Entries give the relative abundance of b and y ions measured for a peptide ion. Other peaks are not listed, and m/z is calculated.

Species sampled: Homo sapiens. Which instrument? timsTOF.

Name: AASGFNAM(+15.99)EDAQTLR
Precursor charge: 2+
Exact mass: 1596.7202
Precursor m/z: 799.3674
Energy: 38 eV
• Masse 288.20, Int. 53 "y2+"
• Masse 389.25, Int. 32 "y3+"
• Masse 434.20, Int. 73 "b5+"
• Masse 517.31, Int. 78 "y4+"
• Masse 548.25, Int. 32 "b6+"
• Masse 588.35, Int. 26 "y5+"
• Masse 619.28, Int. 68 "b7+"
• Masse 703.37, Int. 99 "y6+"
• Masse 766.32, Int. 46 "b8+"
• Masse 832.42, Int. 26 "y7+"
• Masse 895.36, Int. 58 "b9+"
• Masse 979.45, Int. 52 "y8+"
• Masse 1010.39, Int. 35 "b10+"
• Masse 1050.49, Int. 100 "y9+"
• Masse 1164.53, Int. 26 "y10+"
• Masse 1310.53, Int. 49 "b13+"
• Masse 1368.62, Int. 32 "y12+"
• Masse 1423.62, Int. 40 "b14+"

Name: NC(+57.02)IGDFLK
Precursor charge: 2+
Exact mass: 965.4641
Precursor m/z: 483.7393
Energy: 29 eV
• Masse 260.20, Int. 7 "y2+"
• Masse 275.08, Int. 19 "b2+"
• Masse 388.16, Int. 16 "b3+"
• Masse 407.27, Int. 16 "y3+"
• Masse 522.29, Int. 23 "y4+"
• Masse 560.21, Int. 6 "b5+"
• Masse 579.31, Int. 100 "y5+"
• Masse 692.40, Int. 57 "y6+"
• Masse 852.43, Int. 11 "y7+"

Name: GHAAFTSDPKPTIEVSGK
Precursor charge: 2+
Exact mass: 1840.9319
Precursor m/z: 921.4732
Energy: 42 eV
• Masse 266.12, Int. 62 "b3+"
• Masse 291.17, Int. 67 "y3+"
• Masse 337.16, Int. 100 "b4+"
• Masse 390.23, Int. 20 "y4+"
• Masse 484.23, Int. 48 "b5+"
• Masse 585.28, Int. 35 "b6+"
• Masse 787.34, Int. 40 "b8+"
• Masse 830.46, Int. 44 "y8+"
• Masse 1012.48, Int. 18 "b10+"
• Masse 1055.61, Int. 48 "y10+"
• Masse 1170.64, Int. 69 "y11+"
• Masse 1257.67, Int. 25 "y12+"

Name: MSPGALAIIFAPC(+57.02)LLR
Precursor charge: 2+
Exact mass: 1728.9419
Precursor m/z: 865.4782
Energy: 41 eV
• Masse 373.15, Int. 71 "b4+"
• Masse 401.29, Int. 72 "y3+"
• Masse 444.19, Int. 30 "b5+"
• Masse 557.28, Int. 59 "b6+"
• Masse 561.32, Int. 41 "y4+"
• Masse 628.31, Int. 59 "b7+"
• Masse 658.37, Int. 85 "y5+"
• Masse 729.41, Int. 62 "y6+"
• Masse 741.40, Int. 68 "b8+"
• Masse 854.48, Int. 25 "b9+"
• Masse 876.48, Int. 38 "y7+"
• Masse 989.56, Int. 100 "y8+"
• Masse 1001.55, Int. 20 "b10+"
• Masse 1072.59, Int. 40 "b11+"
• Masse 1102.64, Int. 34 "y9+"
• Masse 1173.68, Int. 36 "y10+"
• Masse 1286.77, Int. 40 "y11+"
• Masse 1357.80, Int. 29 "y12+"
• Masse 1414.82, Int. 32 "y13+"

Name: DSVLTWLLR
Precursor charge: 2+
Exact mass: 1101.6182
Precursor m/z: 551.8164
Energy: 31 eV
• Masse 288.20, Int. 14 "y2+"
• Masse 302.13, Int. 19 "b3+"
• Masse 401.29, Int. 15 "y3+"
• Masse 415.22, Int. 19 "b4+"
• Masse 516.27, Int. 28 "b5+"
• Masse 587.37, Int. 57 "y4+"
• Masse 688.41, Int. 100 "y5+"
• Masse 801.50, Int. 67 "y6+"
• Masse 900.57, Int. 24 "y7+"